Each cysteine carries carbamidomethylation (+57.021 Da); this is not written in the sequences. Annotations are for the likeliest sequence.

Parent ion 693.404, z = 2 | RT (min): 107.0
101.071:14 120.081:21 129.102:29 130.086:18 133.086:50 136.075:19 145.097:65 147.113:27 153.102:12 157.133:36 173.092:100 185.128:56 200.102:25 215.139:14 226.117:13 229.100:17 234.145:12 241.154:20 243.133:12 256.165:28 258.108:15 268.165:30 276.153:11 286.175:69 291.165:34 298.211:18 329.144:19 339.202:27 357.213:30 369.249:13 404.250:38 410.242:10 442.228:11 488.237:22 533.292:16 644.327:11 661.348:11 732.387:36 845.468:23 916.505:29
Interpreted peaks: 101.071 imm(Q), 129.102 y1-H2O, 130.086 y1-NH3, 145.097 a2, 147.113 y1, 157.133 internal-AL-CO, 173.092 b2, 185.128 internal-AL, 200.102 internal-AQ, 215.139 internal-EL-CO, 234.145 y2, 243.133 internal-EL, 256.165 internal-ALA, 258.108 internal-QE, 268.165 b3-H2O, 286.175 b3, 291.165 y3, 298.211 internal-LAL, 329.144 internal-AQE, 339.202 b4-H2O, 357.213 b4, 369.249 internal-ALAL, 404.250 y4, 442.228 internal-IAQE, 533.292 y5, 644.327 y6-NH3, 661.348 y6, 732.387 y7, 845.468 y8, 916.505 y9
Best hit: TALALAIAQELGSK, probability 0.99
Formula: C61H108N16O20
Calculated monoisotopic mass: 1384.7926 Da
Intensity explained: 82%
Protein match: RuvB-like 1 (RUVBL1, Q9Y265)
Location: 77-90
Protein's organism: Homo sapiens
Order not shown by the fragments: T1-A2

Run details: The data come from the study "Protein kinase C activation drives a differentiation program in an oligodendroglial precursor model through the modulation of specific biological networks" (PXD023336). The sample originates from Homo sapiens. Sample conditions: strain: MO3.13 oligodendroglial cell line; material: cells; treatment: untreated control; medium: DMEM high glucose with 10% FBS. Protease: trypsin. Fragmentation: HCD; instrument: Q Exactive.